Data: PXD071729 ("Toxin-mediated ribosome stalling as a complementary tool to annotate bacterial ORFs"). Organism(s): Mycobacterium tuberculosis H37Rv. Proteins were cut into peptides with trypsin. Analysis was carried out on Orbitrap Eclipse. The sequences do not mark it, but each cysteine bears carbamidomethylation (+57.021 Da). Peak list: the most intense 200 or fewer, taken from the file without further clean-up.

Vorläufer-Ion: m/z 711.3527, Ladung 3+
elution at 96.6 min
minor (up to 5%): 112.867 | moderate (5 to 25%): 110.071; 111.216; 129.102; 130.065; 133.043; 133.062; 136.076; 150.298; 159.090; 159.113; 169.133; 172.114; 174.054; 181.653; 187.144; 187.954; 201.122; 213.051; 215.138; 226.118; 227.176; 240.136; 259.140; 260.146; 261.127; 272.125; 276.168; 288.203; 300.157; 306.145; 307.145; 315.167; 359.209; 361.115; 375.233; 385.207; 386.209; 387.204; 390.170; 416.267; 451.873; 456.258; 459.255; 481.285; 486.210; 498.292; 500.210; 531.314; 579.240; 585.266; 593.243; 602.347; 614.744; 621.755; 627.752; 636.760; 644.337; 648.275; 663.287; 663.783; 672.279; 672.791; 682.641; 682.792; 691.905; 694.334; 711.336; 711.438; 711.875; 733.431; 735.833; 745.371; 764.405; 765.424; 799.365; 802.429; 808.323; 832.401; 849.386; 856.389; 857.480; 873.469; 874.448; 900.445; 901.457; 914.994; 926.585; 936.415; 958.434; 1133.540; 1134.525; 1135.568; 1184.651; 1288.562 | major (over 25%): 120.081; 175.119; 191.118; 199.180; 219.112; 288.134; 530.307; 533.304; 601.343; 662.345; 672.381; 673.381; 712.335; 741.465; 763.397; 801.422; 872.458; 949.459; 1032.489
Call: LIDGVWTDVTCAEAANQIR
Confidence: confident
Alternatives: -
Modifications: only the fixed ones; Elemental formula: C91H146N26O31S; Calculated monoisotopic mass: 2131.0368 Da; Error: -0.2 ppm; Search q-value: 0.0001; Protein match: Long-chain-fatty-acid--CoA ligase FadD15 (fadD15, O53521); Organism: Mycobacterium tuberculosis; Order not shown by the fragments: D3-V5, W6-D8
Explained peaks: y7 = 801.422 | y6 = 672.381 | y5 = 601.343 | y8 = 872.458 | y1 = 175.119 | a2 = 199.180 | y9 = 1032.489 | y4 = 530.307 | y6 isotope = 673.381 | y7 isotope = 802.429 | y10 = 1133.540 | b8 = 900.445 | int VWT = 387.204 | b5 = 498.292 | y8 isotope = 873.469 | int IDGV = 385.207 | y5 isotope = 602.347 | immonium C(cam) = 133.043 | b2 = 227.176 | int DGV = 272.125 | y2 = 288.203 | y3 = 416.267 | y4 isotope = 531.314 | int CAE = 361.115 | immonium W = 159.090